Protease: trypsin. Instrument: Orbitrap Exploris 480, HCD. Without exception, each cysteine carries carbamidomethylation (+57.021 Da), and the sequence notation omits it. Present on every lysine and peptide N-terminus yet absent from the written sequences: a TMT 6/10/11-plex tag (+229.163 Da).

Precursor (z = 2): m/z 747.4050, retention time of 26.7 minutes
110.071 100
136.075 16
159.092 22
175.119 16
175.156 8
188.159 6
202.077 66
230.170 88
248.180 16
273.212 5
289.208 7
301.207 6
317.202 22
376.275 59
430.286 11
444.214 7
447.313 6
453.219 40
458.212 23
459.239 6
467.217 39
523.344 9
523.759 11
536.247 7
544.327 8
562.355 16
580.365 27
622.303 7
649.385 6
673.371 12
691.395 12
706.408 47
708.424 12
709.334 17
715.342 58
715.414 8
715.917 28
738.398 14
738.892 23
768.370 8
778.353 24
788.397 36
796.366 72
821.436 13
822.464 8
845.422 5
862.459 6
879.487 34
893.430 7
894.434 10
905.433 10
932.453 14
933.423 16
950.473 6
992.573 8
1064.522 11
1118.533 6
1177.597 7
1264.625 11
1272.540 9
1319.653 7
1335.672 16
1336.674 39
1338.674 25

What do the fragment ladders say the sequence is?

Precursor record: m/z 747.4050 | charge 2+ | neutral mass 1492.795 Da.

Stepping through the y ions from the C-terminus, beginning from water plus a proton (19.018):
y1 376.275: +357.257 = K(+229.16)
y2 562.355: +186.080 = W
y3 649.385: +87.030 = S
y4 706.408: +57.023 = G
y5 821.436: +115.028 = D
y6 950.473: +129.037 = E
y7 1064.522: +114.049 = N
y8 1177.597: +113.075 = L/I
Last y -> MH+ (whole peptide): 316.21 = S with the terminal +229.16

Take a proton (1.007) as the start and read the b series from the N-terminus:
b1 317.202: +316.195 = S with the terminal +229.16
b2 430.286: +113.084 = L/I
b3 544.327: +114.041 = N
b4 673.371: +129.044 = E
b5 788.397: +115.026 = D
b6 845.422: +57.025 = G
b7 932.453: +87.031 = S
b8 1118.533: +186.080 = W
Between the last b ion and the whole peptide (MH+ - H2O): 357.26 = K(+229.16)

The matched sequence, SLNEDGSWK, has a theoretical mass of 1492.793 Da. Telling L from I takes more than these masses.

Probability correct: 99%
Peak labels: imm W at 159.09, cleaved tag at 230.17, a1 at 289.21, b1 at 317.20, y1 at 376.28, b2 at 430.29, y7-H2O 2+ at 523.76, b3 at 544.33, y2 at 562.36, y3 at 649.39, b4 at 673.37, y4 at 706.41, prec-H2O 2+ at 738.40, prec-NH3 2+ at 738.89, b5 at 788.40, y5 at 821.44, b6 at 845.42, b7 at 932.45, y6 at 950.47, y7 at 1064.52, b8 at 1118.53, y8 at 1177.60